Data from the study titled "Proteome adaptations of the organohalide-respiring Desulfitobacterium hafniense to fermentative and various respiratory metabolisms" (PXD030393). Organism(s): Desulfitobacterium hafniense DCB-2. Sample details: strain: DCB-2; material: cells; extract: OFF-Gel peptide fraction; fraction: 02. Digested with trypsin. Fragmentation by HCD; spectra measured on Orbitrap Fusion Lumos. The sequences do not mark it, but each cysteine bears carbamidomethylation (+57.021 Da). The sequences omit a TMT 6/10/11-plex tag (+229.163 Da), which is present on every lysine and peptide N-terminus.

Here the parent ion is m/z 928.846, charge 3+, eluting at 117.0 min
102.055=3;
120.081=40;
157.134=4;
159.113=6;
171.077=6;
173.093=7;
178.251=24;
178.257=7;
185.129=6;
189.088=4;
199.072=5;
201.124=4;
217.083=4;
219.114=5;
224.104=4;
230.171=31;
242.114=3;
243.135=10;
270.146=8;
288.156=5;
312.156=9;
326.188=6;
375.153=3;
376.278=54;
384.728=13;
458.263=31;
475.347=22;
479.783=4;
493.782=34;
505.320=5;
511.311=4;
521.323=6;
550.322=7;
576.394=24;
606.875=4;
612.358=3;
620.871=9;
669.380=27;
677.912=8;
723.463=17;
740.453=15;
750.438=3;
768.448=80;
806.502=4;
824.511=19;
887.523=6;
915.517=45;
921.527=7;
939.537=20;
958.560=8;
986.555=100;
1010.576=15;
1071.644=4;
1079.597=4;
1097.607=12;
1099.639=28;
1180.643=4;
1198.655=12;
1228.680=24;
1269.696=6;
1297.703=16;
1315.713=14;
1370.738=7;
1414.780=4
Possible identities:
- PPSTGVFALESVTATSADTFTVK (prob. 0.99)
PTMs: only the fixed ones | Chemical formula: C120[13C]8H204N26[15N]2O40 | Calculated monoisotopic mass: 2783.4999 Da | Bonds covered: 20 of 22 | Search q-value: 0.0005 | Species: Desulfitobacterium hafniense | Precursor neutral mass: 2783.516 Da | Termini: one end was not made by the enzyme
Annotation:
376.278: y1
475.347: y2
576.394: y3
723.463: y4
824.511: y5
939.537: y6
1010.576: y7
1097.607: y8
1198.655: y9
1269.696: y10
1370.738: y11
511.311: b3
612.358: b4
669.380: b5
768.448: b6
915.517: b7
986.555: b8
1099.639: b9
1228.680: b10
1315.713: b11
1414.780: b12
806.502: y5-H2O
921.527: y6-H2O
1079.597: y8-H2O
1180.643: y9-H2O
750.438: b6-H2O
1297.703: b11-H2O
740.453: a6
887.523: a7
958.560: a8
1071.644: a9
157.134: internal AL-CO
171.077: internal ST-H2O
173.093: internal TA
185.129: internal AL
189.088: internal ST
199.072: internal ES-H2O
201.124: internal VT
217.083: internal ES
219.114: internal FA
243.135: internal LE
270.146: internal SVT-H2O
288.156: internal SVT
375.153: internal TSAD
102.055: imm(E)
120.081: imm(F)
230.171: intact tag